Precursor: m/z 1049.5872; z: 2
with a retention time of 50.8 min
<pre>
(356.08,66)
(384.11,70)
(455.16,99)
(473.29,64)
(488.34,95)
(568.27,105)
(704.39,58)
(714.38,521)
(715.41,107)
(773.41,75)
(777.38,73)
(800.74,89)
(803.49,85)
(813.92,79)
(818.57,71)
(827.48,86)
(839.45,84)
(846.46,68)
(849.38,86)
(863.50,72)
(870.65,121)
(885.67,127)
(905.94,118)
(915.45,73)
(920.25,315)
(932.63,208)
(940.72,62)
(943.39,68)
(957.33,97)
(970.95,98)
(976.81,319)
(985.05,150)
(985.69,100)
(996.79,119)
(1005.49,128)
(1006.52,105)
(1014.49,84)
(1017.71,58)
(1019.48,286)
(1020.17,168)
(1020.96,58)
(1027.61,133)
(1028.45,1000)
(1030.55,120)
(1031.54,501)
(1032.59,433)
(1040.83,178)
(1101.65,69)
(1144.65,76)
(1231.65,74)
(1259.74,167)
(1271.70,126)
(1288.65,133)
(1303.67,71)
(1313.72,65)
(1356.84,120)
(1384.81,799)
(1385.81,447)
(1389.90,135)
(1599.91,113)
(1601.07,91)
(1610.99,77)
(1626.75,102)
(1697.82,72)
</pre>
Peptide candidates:
1) AKEVAPQDRYLIPEEVLK | firm, 99%
PTMs: none | Molecular formula: C95H156N24O29 | Calculated mass: 2097.1470 Da | Mass error: +6.1 ppm | Matched intensity: 42% | Bonds covered: 11 of 17 | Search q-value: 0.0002 | Protein: Uncharacterized protein (BAE27_00950, A0A1E7YQX4) | Species: Acidithiobacillus caldus
Peak assignments:
| m/z | ion |
|---|---|
| 1384.81 | b12 |
| 714.38 | y6 |
| 1385.81 | b12 iso1 |
| 976.81 | b17^2 |
| 920.25 | b16^2 |
| 1040.83 | p-H2O^2 |
| 1259.74 | y10 |
| 885.67 | y15^2 |
| 1271.70 | b11 |
| 870.65 | b15^2 |
| 1356.84 | y11-H2O or a12 |
| 1599.91 | y13 |
| 715.41 | y6 iso1 |
| 568.27 | a6 |
| 488.34 | y4 |
| 1601.07 | y13 iso1 |
| 800.74 | y13^2 |
| 827.48 | y7 |
| 1014.49 | y17^2 |
| 839.45 | b8 |
| 1610.99 | b14 |
| 940.72 | y8 |

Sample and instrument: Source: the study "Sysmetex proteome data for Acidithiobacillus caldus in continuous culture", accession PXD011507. Source organism: Acidithiobacillus caldus. The sample: strain: DSM 8584; genome: GCF_000175575.2; setting: axenic continuous culture, 38 °C; medium: Mackintosh basal salt medium with 5 mM potassium tetrathionate, pH 2.0. Proteolysis: trypsin. Fragmentation by CID; spectra measured on LTQ Orbitrap Elite. Low-resolution MS/MS; allow 0.5 m/z on fragment masses.